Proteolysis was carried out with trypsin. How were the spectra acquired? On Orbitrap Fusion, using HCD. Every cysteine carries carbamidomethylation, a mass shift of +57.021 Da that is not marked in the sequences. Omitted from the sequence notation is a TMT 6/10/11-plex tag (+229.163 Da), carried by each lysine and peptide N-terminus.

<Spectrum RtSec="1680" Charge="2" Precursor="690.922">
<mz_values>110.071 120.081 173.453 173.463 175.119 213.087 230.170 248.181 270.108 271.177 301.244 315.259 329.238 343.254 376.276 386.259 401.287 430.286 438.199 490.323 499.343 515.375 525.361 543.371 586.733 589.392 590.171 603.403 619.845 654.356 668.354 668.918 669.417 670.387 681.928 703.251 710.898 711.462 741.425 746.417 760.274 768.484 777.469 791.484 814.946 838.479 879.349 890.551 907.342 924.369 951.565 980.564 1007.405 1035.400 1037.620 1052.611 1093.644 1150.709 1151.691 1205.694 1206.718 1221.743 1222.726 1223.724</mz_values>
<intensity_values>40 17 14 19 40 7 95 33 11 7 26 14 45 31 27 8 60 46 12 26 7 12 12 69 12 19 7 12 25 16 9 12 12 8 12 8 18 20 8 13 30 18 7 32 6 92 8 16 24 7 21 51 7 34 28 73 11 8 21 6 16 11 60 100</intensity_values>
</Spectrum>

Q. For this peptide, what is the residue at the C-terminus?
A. Arginine, written R.

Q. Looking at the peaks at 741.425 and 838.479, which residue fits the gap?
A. The gap comes to 97.054. The residue that fits is proline (P), residue mass 97.053.

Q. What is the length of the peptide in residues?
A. Its length is 11 residues.

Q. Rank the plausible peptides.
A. VTLPAGPDILR - 0.99

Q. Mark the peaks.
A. 175.119 = y(1)+ | 213.087 = internal-PD | 230.170 = tag ion | 270.108 = internal-GPD | 271.177 = y(2)-NH3+ | 301.244 = a(1)+ | 329.238 = b(1)+ | 401.287 = y(3)+ | 430.286 = b(2)+ | 438.199 = internal-PAGPD | 515.375 = a(3)+ | 525.361 = b(3)-H2O+ | 543.371 = b(3)+ | 670.387 = y(6)+ | 711.462 = b(5)+ | 741.425 = y(7)+ | 768.484 = b(6)+ | 838.479 = y(8)+ | 951.565 = y(9)+ | 980.564 = b(8)+ | 1052.611 = y(10)+ | 1093.644 = b(9)+

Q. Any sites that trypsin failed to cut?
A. No.

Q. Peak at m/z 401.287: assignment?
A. The signal at m/z 401.287 corresponds to y(3)+, namely the last 3 residues (ILR), charge 1+.

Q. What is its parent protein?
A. Protein MAL2 (MAL2, Q969L2), residues 23 to 33.